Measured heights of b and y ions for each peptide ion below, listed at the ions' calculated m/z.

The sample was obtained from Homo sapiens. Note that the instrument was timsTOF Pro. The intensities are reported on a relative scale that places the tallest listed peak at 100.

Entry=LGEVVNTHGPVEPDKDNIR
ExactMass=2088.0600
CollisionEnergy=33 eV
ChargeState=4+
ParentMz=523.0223
m/z intensità assegnazione
760.3948 100 y6+
645.3679 98 y5+
429.2274 77 y7++
895.4632 66 y16++
591.8093 62 y10++
620.3200 62 y11++
402.2459 54 y3+
517.2729 47 y4+
986.4902 39 y8+
1085.5586 37 y9+
543.2829 37 y9++
857.4476 35 y7+
688.8495 30 y12++
1182.6113 24 y10+

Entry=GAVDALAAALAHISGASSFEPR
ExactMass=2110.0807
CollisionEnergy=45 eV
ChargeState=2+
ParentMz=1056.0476
m/z intensità assegnazione
853.4778 100 b10+
1174.6578 91 b13+
740.3937 86 b9+
722.3468 84 y6+
527.2824 67 b6+
669.3566 66 b8+
850.4053 61 y8+
937.4374 61 y9+
1061.5739 57 b12+
924.5149 53 b11+
401.2143 50 y3+
793.3839 40 y7+
598.3195 37 b7+
1513.7758 37 y15+
1187.5803 19 y11+
1584.8129 10 y16+
635.3148 8 y5+

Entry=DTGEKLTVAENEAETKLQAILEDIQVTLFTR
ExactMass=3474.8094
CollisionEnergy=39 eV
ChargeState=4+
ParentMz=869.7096
m/z intensità assegnazione
637.3668 100 y5+
736.4352 81 y6+
864.4938 80 y7+
1071.5499 45 b20++
644.3068 30 b12++
536.3191 29 y4+
1250.1267 28 b23++
423.2350 28 y3+
844.4411 27 b8+
644.3250 27 b6+
979.4893 24 b18++
1015.0078 22 b19++
489.2926 22 y8++
1216.6552 21 y21++
522.7640 20 b10++
977.5778 20 y8+
1334.7314 20 y11+
1044.5208 20 b10+
995.0726 15 y17++
1092.6047 15 y9+
1128.0919 14 b21++
679.8253 14 b13++
915.4600 13 b17++
915.4782 13 b9+
667.8694 13 y11++
794.8705 11 b15++
531.2409 10 b5+
858.9180 10 b16++
1159.6338 10 y20++
1221.6473 9 y10+
432.7505 9 y7++
276.1666 9 y2+
745.3727 9 b7+
944.5488 9 y16++
1192.6132 8 b22++
1059.5939 8 y18++
1158.5637 8 b11+
546.8060 8 y9++
744.3466 7 b14++
1588.7336 7 b15+
1287.6063 7 b12+
1281.1765 6 y22++
1306.6687 6 b24++
611.3273 5 y10++
1095.1124 5 y19++
579.7855 5 b11++
1370.6980 4 b25++
1447.8156 4 y12+
373.1900 4 b7++
1487.6860 4 b14+
1518.8527 4 y13+
422.7242 2 b8++
1358.6434 2 b13+
403.1460 2 b4+

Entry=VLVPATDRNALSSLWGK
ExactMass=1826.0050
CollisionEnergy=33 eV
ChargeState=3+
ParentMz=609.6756
m/z intensità assegnazione
758.3994 100 y14++
807.9335 51 y15++
864.4756 45 y16++
619.3486 39 b12++
390.2136 35 y3+
790.4457 30 y7+
677.3617 19 y6+

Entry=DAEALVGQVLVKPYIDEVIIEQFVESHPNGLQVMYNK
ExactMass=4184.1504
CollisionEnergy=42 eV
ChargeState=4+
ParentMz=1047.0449
m/z intensità assegnazione
261.1557 100 y2+
599.3035 89 b6+
1010.4833 79 y17++
808.3985 72 y14++
881.9327 71 y15++
387.1510 71 b4+
316.1139 64 b3+
883.4520 62 b9+
970.5224 60 b18++
500.2351 59 b5+
1067.0253 55 y18++
1027.0645 54 b19++
784.3835 41 b8+
996.5360 41 b10+
920.9882 40 b17++
1123.5674 38 y19++
1095.6045 37 b11+
656.3250 8 b7+

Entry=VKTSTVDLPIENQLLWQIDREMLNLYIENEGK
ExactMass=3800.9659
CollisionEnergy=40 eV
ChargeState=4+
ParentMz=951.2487
m/z intensità assegnazione
852.4098 100 y7+
769.9249 95 b14++
1076.0306 75 y17++
731.3934 73 b7+
689.3464 72 y6+
713.3828 68 b13++
918.9617 67 y15++
1305.6835 65 b22++
844.4775 61 b8+
576.2624 58 y5+
862.4196 52 y14++
1310.1654 52 y21++
1054.6143 34 b10+